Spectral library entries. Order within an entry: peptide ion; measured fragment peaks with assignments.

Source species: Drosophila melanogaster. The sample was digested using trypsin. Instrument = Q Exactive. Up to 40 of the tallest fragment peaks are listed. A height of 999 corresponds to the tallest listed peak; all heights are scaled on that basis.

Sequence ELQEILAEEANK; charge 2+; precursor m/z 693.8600
100.478 62
101.071 184 imm Q
102.056 57 a1
120.081 156
129.102 99 y1-H2O
136.075 116
137.836 65
167.081 75
197.128 124
215.139 311 a2
243.132 119 b2
258.109 331 int(QE)
332.196 91 y3
353.181 398 b3-H2O
461.233 137 y4
482.221 169 b4-H2O
564.290 117 y10-NH3^2
590.281 202 y5
661.312 758 y6
774.399 999 y7
887.475 250 y8
1016.513 130 y9
1017.526 131
1145.572 144
Estimated probability: 99%

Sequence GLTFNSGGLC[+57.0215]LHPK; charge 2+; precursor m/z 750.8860
110.072 144 imm H
120.081 361 imm F
129.102 152 y1-H2O
143.118 384 a2
147.113 86 y1
171.112 382 b2
203.120 158
221.129 367 int(TF-CO)
226.154 149 y2-H2O
244.165 710 y2
249.123 164 int(TF)
254.150 432 b3-H2O
262.117 103 int(FN)
272.160 525 b3
373.224 156
381.223 249 y3
401.220 98 b4-H2O
453.270 85
615.308 150 y11^2
638.308 222
654.341 297 y5
665.833 142 y12^2
725.339 222
726.326 147
733.365 89
767.419 97 y6
824.449 206 y7
839.384 283
881.466 794 y8
968.495 891 y9
1064.534 147 y10-H2O
1065.507 226 y10-NH3
1082.539 999 y10
1084.523 110
1212.573 83 y11-NH3
1229.609 339 y11
1257.606 139 b12
1312.635 89 y12-H2O
1330.640 83
1500.761 342 parent
Estimated probability: 99%

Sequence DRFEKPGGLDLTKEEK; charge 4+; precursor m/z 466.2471
102.055 51 imm E
120.080 116 imm F
129.102 999 y1-H2O
130.086 142 y1-NH3
147.112 162 y1
195.113 64
201.123 51
212.103 63 int(PGG)
240.134 125
255.108 185 b2-NH3
258.145 199 y2-H2O
272.134 175 b2
276.155 67 y2
297.190 53
375.218 57
387.189 143 y3-H2O
396.214 265 y11^3
405.196 57 y3
420.209 44
440.213 105 int(PGGLD)
486.764 48
501.261 49
520.247 125 a4
529.615 54 b14^3
533.287 139 y4
548.243 372 b4
549.255 177
550.247 45
565.272 62
594.818 155
611.301 61
634.336 205 y5
676.342 394 b5
721.265 44
862.447 90 y7
976.155 50
1089.562 224 y10
1115.543 628 b10
1186.632 159 y11
1862.976 686
Estimated probability: 99%

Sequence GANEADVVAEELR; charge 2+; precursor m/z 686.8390
101.071 97 a2
120.081 299
129.066 110 b2
133.043 46
165.102 78
173.129 218
175.119 128 y1
201.124 120
226.082 117 b3-NH3
242.150 77
243.109 135 b3
244.092 221 int(NE)
276.134 61
288.203 142 y2
315.129 110 int(ANE)
330.131 121 int(AEE)
355.124 73 b4-NH3
372.150 65 b4
398.166 97
417.245 69 y3
430.157 45 int(NEAD)
431.188 111
515.219 140
546.287 123 y4
617.326 548 y5
716.396 987 y6
790.386 74
815.463 476 y7
852.448 45
861.432 181
896.401 259
930.487 999 y8
932.474 243
1000.433 86
1001.528 867 y9
1003.520 41
1007.416 50
1101.484 215
1130.555 183 y10
1171.508 90
Estimated probability: 99%